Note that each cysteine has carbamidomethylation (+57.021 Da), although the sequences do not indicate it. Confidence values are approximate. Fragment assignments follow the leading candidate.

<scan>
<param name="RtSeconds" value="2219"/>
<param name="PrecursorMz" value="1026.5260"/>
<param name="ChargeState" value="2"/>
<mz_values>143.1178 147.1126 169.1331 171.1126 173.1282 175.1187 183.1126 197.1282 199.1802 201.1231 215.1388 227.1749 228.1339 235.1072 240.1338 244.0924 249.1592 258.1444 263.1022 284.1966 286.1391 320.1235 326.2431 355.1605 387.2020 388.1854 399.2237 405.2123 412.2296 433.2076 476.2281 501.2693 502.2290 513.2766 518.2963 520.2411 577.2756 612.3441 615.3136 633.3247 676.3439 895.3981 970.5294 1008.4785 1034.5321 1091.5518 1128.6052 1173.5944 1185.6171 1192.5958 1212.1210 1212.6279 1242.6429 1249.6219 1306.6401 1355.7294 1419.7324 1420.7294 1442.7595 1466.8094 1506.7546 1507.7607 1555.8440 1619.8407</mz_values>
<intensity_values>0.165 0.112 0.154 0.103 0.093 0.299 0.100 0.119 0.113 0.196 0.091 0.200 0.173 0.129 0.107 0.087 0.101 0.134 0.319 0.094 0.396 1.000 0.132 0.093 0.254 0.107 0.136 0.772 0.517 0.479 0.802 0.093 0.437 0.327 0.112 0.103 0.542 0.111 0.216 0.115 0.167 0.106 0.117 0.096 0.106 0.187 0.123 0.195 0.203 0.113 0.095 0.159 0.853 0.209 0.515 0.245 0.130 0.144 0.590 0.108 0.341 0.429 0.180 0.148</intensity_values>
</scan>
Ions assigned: y1 at 175.1187; y4 at 476.2281; y5 at 577.2756; y6 at 676.3439; y10 at 1034.5321; y11 at 1091.5518; y12 at 1192.5958; y13 at 1249.6219; y14 at 1306.6401; y15 at 1419.7324; y16 at 1506.7546; y17 at 1619.8407; b2 at 263.1022; b3 at 320.1235; b4 at 433.2076; b6 at 633.3247; y4-CH4SO at 412.2296; y5-CH4SO at 513.2766; y6-CH4SO at 612.3441; y10-CH4SO at 970.5294; y12-CH4SO at 1128.6052; y13-CH4SO at 1185.6171; y14-CH4SO at 1242.6429; y15-CH4SO at 1355.7294; y16-CH4SO at 1442.7595; y17-CH4SO at 1555.8440; b6-H2O at 615.3136; a2 at 235.1072; a4 at 405.2123; int(LGG) at 228.1339; int(SLG-H2O) at 240.1338; int(SLG) at 258.1444; int(GII) at 284.1966; int(DGI) at 286.1391; int(DGII) at 399.2237; y15 iso1 at 1420.7294; y16 iso1 at 1507.7607
Sequence: FDGIISLGGTGGTSLVTPGM(ox)R (99%)
Mods: oxidation on M20 | Molecular formula: C88H146N24O30S | Mass error: +0.8 ppm | Matched intensity: 75% | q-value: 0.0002 | Taxon: Tepidimicrobium xylanilyticum | Order not shown by the fragments: F1-D2, G12-L15, P18-M20

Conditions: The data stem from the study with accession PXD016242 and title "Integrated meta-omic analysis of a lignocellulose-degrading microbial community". Experimental condition: organism: SEM1b microbial consortium (Ruminiclostridium thermocellum, Coprothermobacter proteolyticus, Methanothermobacter thermautotrophicus and others); material: cells from culture; medium: spruce cellulose medium; time: 18 h. Digestion: trypsin. Measured on Q Exactive (HCD).